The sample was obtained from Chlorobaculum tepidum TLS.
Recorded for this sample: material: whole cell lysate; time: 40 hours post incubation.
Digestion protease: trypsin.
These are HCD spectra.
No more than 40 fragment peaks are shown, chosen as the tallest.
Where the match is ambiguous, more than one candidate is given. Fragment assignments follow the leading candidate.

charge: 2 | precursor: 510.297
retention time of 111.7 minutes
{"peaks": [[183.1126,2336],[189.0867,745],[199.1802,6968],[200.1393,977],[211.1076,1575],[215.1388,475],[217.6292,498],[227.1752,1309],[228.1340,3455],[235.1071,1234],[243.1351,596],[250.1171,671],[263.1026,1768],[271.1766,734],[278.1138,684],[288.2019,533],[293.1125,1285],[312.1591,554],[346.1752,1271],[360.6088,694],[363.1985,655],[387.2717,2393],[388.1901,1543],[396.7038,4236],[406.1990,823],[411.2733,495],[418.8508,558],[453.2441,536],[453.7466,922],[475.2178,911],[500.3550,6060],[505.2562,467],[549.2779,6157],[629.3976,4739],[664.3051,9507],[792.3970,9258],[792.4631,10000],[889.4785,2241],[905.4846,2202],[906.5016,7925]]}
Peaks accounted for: y2 288.20 | y3 387.27 | y4 500.36 | y5 629.40 | y6 792.46 | y7 906.50 | b2 228.13 | y2-NH3 271.18 | y7-NH3 889.48 | b2-NH3 211.11 | a2 200.14 | a3 363.20 | internal EI-CO 215.14 | internal EI 243.14 | internal NY-CO 250.12 | internal NY 278.11 | internal YE 293.11 | internal YEI 406.20
Hits:
#1 INYEIVLR, probability 99%
PTMs: none; Intensity explained: 46%; Bonds covered: 6 of 7; Source protein: Tetratricopeptide repeat protein (CT0071, Q8KG97); Position in protein: 144-151; Protein's organism: Chlorobaculum tepidum; Order not shown by the fragments: L7-R8